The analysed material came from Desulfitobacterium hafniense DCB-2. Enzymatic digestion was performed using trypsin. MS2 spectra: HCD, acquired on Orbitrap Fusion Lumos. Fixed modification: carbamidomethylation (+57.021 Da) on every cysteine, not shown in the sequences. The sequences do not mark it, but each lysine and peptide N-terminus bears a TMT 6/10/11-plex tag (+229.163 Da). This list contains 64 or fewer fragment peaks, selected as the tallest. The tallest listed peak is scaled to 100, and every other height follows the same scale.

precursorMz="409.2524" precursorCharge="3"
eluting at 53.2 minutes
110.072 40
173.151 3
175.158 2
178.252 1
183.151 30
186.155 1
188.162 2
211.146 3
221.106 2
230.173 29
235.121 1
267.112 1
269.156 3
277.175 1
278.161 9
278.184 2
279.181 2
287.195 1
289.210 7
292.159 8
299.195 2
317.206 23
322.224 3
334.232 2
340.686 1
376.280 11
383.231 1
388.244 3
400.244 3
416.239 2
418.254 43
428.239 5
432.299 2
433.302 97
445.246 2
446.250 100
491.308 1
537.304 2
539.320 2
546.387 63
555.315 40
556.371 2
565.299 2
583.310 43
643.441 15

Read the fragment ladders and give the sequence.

Precursor m/z = 409.2524, charge = 3+, neutral mass = 1224.735 Da.

From the C-terminus, the y series, with water plus one proton (19.018) as its origin:
y1 376.280: +357.262 = K(+229.16)
y2 433.302: +57.022 = G
y3 546.387: +113.085 = L/I
y4 643.441: +97.054 = P
Subtract the last y ion from the whole peptide (MH+): 582.30 = an unresolved gap

Starting from a proton (1.007), the b series reads from the N-terminus:
b1 317.206: +316.199 = S with the terminal +229.16
b2 446.250: +129.044 = E
b3 583.310: +137.060 = H

Record: peptide SEHPLGK, matched; mass 1224.723 Da, calculated. The steps do not tell L from I, so the letters chosen there are not shown by the ladders.

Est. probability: 0.99
Peak annotations: immonium H at 110.072, internal PL-CO at 183.151, internal PL at 211.146, cleaved tag at 230.173, internal HP at 235.121, internal EH at 267.112, a1 at 289.210, b3 2+ at 292.159, b1 at 317.206, y4 2+ at 322.224, b4 2+ at 340.686, y1 at 376.280, a2 at 418.254, b2-H2O at 428.239, y2 at 433.302, b2 at 446.250, y3 at 546.387, a3 at 555.315, b3-H2O at 565.299, b3 at 583.310, y4 at 643.441